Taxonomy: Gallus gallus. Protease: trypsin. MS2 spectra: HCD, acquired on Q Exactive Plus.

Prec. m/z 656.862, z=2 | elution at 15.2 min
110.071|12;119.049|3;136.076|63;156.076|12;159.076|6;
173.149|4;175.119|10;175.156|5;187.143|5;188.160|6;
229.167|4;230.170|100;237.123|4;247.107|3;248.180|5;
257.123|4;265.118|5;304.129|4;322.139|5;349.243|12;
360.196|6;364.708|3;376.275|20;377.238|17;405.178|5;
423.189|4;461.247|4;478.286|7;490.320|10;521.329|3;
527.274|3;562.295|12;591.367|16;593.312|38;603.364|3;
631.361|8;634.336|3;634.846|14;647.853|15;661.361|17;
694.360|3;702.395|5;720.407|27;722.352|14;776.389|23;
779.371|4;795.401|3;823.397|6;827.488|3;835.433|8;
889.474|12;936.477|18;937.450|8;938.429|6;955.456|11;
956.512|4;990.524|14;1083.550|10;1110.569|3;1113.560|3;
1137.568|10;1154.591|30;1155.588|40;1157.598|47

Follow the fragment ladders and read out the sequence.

Precursor m/z 656.862 at 2+ works out to 1311.709 Da neutral mass.

y ions in order from the C-terminus, measured from water plus a proton (19.018):
y1 376.275: +357.257 = K(+229.16)
y2 490.320: +114.045 = N
y3 591.367: +101.047 = T
y4 720.407: +129.040 = E
y5 835.433: +115.026 = D
y6 936.477: +101.044 = T
MH+ minus the last y ion: 376.24 = F with the terminal +229.16

b series, N-terminal end first, starting from the mass of a proton (1.007):
b1 377.238: +376.231 = F with the terminal +229.16
b2 478.286: +101.048 = T
b3 593.312: +115.026 = D
b4 722.352: +129.040 = E
b5 823.397: +101.045 = T
b6 937.450: +114.053 = N
Step from the final b ion to the whole peptide (MH+ - H2O): 357.26 = K(+229.16)

Match: [TMT6plex]-FTDETNK[TMT6plex], calculated mass 1311.708 Da.

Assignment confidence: high, 99%
Identified fragments:
ion	m/z
intact tag	230.170
a1	349.243
y1	376.275
b1	377.238
b2	478.286
y2	490.320
y3	591.367
b3	593.312
parent-H2O^2+	647.853
a4	694.360
y4-H2O	702.395
y4	720.407
b4	722.352
b5	823.397
y5	835.433
y6	936.477
b6	937.450